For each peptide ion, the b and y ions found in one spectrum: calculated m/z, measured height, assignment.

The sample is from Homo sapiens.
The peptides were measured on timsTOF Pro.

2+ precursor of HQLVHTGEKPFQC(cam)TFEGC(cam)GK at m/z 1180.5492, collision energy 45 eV
266.1248	999	b2
478.2773	134	b4
550.2290	536	y5
615.3362	548	b5
716.3839	317	b6
902.4479	353	b8
958.3757	512	y8
1030.5428	134	b9
1330.5554	122	y11

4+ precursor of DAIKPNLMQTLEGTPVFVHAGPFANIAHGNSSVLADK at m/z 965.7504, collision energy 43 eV
262.1397	555	y2
300.1554	287	b3
333.1768	444	y3
376.7187	712	b7++
428.2504	324	b4
446.2609	398	y4
506.2682	546	b9++
514.2620	666	y10++
545.3293	102	y5
549.7805	435	y11++
556.7921	860	b10++
606.3226	555	y12++
613.3341	444	b11++
632.3614	379	y6
639.3461	92	b6
663.3441	999	y13++
677.8554	314	b12++
698.8626	731	y14++
706.3661	472	b13++
752.4301	351	b7
756.8900	629	b14++
805.4163	472	b15++
820.9232	351	y16++
833.4363	361	y8
849.4339	351	y17++
883.4706	453	b8
884.9525	389	y18++
890.4578	120	y9
928.4847	102	b17++
953.4819	731	y19++
978.0190	777	b18++
1003.0161	370	y20++
1011.5292	444	b9
1027.5167	314	y10
1046.5485	111	b19++
1076.5503	102	y21++
1082.0670	231	b20++
1098.5538	213	y11
1112.5769	92	b10
1126.0846	407	y22++
1174.6110	416	y23++
1225.1348	120	y24++
1253.6455	379	y25++
1318.1667	361	y26++
1325.1783	139	b25++
1325.6808	509	y13
1374.7089	657	y27++
1425.2327	481	y28++

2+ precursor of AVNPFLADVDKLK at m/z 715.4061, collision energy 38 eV
388.2918	434	y3
503.3188	271	y4
602.3872	500	y5
642.3610	640	b6
713.3981	619	b7
717.4141	434	y6
788.4512	999	y7
901.5353	760	y8
927.4935	250	b9
1048.6038	228	y9
1145.6565	467	y10
1259.6995	358	y11
1358.7678	109	y12

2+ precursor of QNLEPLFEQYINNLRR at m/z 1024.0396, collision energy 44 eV
356.1928	999	b3
444.3041	411	y3
485.2354	867	b4
558.3470	323	y4
672.3900	162	y5
695.3723	441	b6
971.4833	881	b8
1076.5959	514	y8
1205.6385	602	y9

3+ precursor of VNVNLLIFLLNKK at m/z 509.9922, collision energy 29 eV
214.1186	53	b2
275.2078	58	y2
313.1870	246	b3
381.7473	275	y6++
389.2507	531	y3
427.2299	275	b4
438.2893	309	y7++
494.8313	140	y8++
502.3347	415	y4
540.3140	695	b5
551.3734	227	y9++
615.4188	999	y5
653.3981	150	b6
657.9290	232	y11++
714.9505	352	y12++
762.4872	671	y6
766.4822	357	b7
875.5713	261	y7
988.6553	198	y8
1101.7394	304	y9
1215.7823	48	y10

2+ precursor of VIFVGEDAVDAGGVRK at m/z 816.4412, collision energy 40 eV
213.1598	576	b2
360.2282	810	b3
459.2966	810	b4
459.3038	738	y4
516.3181	468	b5
516.3253	459	y5
587.3624	891	y6
702.3893	414	y7
760.3876	99	b7
801.4577	378	y8
831.4247	414	b8
872.4948	378	y9
987.5218	405	y10
1116.5571	252	b11
1173.5786	639	b12
1173.5858	999	y12
1272.6543	198	y13
1419.7227	423	y14

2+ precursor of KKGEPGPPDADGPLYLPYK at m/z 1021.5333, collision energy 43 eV
407.2289	941	y3
443.2613	999	b4
520.3130	801	y4
597.3355	755	b6
683.3763	279	y5
950.5346	128	y8
1092.5320	709	b11

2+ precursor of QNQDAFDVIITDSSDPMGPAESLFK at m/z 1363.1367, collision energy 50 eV
791.4298	632	y7
848.4512	550	y8
1076.5444	999	y10
1144.5634	224	b10
1365.6355	938	y13
1480.6625	204	y14

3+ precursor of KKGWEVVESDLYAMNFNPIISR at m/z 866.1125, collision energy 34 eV
262.1510	139	y2
375.2350	325	y3
478.7636	397	b8++
480.7667	249	y8++
488.3191	272	y4
546.2869	196	y9++
579.7931	120	b10++
581.8055	282	y10++
585.3719	999	y5
629.3406	210	b5
636.3351	330	b11++
663.3372	48	y11++
699.4148	272	y6
717.8668	215	b12++
719.8792	196	y12++
728.4090	229	b6
753.3854	688	b13++
818.9056	306	b14++
827.4774	215	b7
846.4832	291	y7
875.9271	320	b15++
885.4300	344	y15++
949.4613	205	b16++
956.5200	177	b8
960.5261	325	y8
1006.4827	459	b17++
1043.5520	272	b9
1055.0092	277	b18++
1091.5667	291	y9
1111.5511	48	b19++
1158.5790	186	b10
1162.6038	143	y10
1168.0931	134	b20++
1170.5701	48	y20++
1271.6631	177	b11
1325.6671	282	y11

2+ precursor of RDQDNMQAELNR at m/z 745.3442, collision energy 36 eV
272.1353	999	b2
400.1939	137	b3
402.2459	154	y3
515.2208	379	b4
531.2885	60	y4
602.3256	55	y5
629.2638	247	b5
730.3842	126	y6
760.3043	285	b6
888.3629	236	b7
959.4000	247	b8
975.4677	258	y8
1088.4425	313	b9
1201.5266	318	b10
1218.5531	203	y10
1315.5696	313	b11